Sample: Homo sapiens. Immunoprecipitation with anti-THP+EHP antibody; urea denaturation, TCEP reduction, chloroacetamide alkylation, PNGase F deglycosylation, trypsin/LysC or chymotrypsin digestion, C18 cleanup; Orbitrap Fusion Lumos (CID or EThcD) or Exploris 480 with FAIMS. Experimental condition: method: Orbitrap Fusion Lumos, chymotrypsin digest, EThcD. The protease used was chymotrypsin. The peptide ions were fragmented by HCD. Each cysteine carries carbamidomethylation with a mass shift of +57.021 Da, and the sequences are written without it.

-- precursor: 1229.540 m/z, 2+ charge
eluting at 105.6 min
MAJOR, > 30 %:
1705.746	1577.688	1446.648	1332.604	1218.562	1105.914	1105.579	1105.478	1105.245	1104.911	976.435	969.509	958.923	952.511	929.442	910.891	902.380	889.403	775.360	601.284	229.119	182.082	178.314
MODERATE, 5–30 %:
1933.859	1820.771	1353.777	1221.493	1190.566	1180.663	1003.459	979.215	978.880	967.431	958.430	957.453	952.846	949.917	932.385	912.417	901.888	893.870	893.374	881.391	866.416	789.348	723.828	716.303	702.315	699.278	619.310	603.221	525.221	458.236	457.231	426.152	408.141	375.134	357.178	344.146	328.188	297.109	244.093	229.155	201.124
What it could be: {"TAERTSQ(+0.98)NSELNNMQDLVEDY": 0.65, "TAERTSQN(+0.98)SELNNMQDLVEDY": 0.30}
Observed mass: 2457.065 Da
Peak annotations (first sequence): y1 (182.082); DL-CO internal (201.124); DL internal (229.119); Q(+0.98)N internal (244.093); y2 (297.109); DLV internal (328.188); VED internal (344.146); ELN internal (357.178); MQD internal (375.134); y3-H2O (408.141); y3 (426.152); DLVE internal (457.231); b4 (458.236); y4 (525.221); b13++ (723.828); b7 (775.360); b14++ (789.348); y7 (881.391); b8 (889.403); b16-H2O++ (901.888); b16-NH3++ (902.380); b16++ (910.891); b9-H2O (958.430); b17-NH3++ (958.923); b17++ (967.431); b9 (976.435); b10 (1105.478); a11 (1190.566); b11 (1218.562); b12 (1332.604); b13 (1446.648); b14 (1577.688); b15 (1705.746); b16 (1820.771); b17 (1933.859)